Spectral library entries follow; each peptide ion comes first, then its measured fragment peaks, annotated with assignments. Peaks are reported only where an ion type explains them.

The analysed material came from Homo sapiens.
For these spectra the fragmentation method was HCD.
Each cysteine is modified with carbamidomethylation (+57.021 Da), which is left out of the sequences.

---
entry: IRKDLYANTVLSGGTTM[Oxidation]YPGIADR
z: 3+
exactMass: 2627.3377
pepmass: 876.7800
masses: [136.076, 143.118, 155.081, 158.093, 171.113, 173.128, 175.119, 201.123, 216.098, 235.107, 361.184, 513.310, 529.292, 529.790, 531.290, 538.295, 578.824, 628.341, 791.403, 860.492, 874.432, 938.431, 974.533, 975.485, 1039.480, 1122.506, 1190.572, 1254.569, 1277.599, 1341.601, 1390.687]
heights: [920, 95, 149, 90, 165, 243, 853, 191, 98, 86, 160, 180, 261, 417, 176, 83, 88, 999, 411, 207, 187, 95, 93, 172, 236, 908, 317, 199, 260, 192, 157]
assignment: ["imm(Y)", "internal-GI-CO", "internal-PG", "y1-NH3", "internal-GI", "internal-TV-CO", "y1", "internal-TV", "internal-NT", "internal-YA", "y3", "b4", "b9-H2O 2+", "b9-NH3 2+", "y5", "b9 2+", "b10-H2O 2+", "y6", "y7", "b7", "y8-CH4SO", "y8", "b8", "y9-CH4SO", "y9", "y10-H2O", "y12-CH4SO", "y12", "y13-CH4SO", "y13", "y14-CH4SO"]
Certainty: 90%